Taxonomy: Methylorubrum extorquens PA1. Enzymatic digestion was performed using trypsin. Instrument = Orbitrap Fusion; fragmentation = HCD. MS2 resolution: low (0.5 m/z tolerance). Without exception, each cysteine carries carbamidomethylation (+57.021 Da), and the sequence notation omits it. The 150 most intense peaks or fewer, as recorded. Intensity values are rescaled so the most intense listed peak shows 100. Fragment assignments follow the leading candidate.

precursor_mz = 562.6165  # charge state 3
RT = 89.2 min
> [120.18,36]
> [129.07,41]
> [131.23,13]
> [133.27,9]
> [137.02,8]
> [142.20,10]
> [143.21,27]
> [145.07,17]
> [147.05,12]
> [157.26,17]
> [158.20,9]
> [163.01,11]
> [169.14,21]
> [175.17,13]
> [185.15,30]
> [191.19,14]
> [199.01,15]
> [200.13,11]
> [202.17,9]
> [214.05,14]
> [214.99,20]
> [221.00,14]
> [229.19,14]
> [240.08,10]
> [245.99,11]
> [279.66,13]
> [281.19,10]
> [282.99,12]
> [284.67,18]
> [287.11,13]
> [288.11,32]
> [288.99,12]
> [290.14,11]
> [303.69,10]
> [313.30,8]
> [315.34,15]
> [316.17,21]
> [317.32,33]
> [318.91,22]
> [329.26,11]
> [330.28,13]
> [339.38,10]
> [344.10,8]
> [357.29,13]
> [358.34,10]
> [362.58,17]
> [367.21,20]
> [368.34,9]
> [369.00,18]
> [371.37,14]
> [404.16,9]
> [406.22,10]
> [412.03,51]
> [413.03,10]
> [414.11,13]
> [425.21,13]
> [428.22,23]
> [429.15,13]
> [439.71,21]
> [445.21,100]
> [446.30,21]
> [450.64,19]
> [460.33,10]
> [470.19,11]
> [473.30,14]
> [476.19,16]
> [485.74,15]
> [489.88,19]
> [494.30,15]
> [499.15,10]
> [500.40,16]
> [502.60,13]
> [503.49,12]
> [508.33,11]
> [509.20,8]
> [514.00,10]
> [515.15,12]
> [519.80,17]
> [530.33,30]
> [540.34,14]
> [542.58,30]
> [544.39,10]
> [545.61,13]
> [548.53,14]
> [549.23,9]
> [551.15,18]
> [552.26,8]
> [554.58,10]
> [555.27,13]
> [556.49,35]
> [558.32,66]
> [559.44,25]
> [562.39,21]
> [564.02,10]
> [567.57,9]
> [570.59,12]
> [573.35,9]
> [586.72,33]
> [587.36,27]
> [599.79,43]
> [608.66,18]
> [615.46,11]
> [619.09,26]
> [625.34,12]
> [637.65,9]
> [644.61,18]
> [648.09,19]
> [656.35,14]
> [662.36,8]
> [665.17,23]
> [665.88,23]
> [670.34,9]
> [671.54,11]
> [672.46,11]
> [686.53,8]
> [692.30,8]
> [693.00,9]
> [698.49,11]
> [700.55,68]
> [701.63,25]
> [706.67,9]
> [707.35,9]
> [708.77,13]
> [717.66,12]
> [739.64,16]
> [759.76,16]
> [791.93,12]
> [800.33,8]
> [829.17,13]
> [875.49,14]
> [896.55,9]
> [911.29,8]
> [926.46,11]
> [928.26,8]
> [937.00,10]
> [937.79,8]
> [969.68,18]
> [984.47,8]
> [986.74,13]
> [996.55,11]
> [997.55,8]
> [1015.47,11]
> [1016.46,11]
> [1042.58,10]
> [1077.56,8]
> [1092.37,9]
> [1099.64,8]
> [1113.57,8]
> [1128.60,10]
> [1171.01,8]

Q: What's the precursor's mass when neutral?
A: From (m/z − 1.00728) × 3 we get 1684.828 Da.

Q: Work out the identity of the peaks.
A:
- y(1), 175.17
- y(3), 317.32
- y(4), 445.21
- y(5), 558.32
- y(6), 671.54
- y(9), 986.74
- y(10), 1099.64
- b(6), 587.36
- b(7), 700.55
- b(10), 1015.47
- b(10)^2, 508.33
- b(11), 1128.60
- a(2), 129.07
- b(2) or y(1)-H2O, 157.26
- y(4) isotope, 446.30
- y(5) isotope, 559.44
- b(7) isotope, 701.63

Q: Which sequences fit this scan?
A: GVDDEALADELLQAAR
Assignment confidence: 99%

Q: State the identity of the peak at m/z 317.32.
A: The m/z 317.32 peak is y(3), meaning the last 3 residues (AAR), charge 1+.

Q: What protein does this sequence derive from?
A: TetR family transcriptional regulator (BK022_16135, A0A1S1P5H9), residues 160 to 175.

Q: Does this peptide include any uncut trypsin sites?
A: None.

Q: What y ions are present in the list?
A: y1, y3, y4, y5, y6, y9 and y10.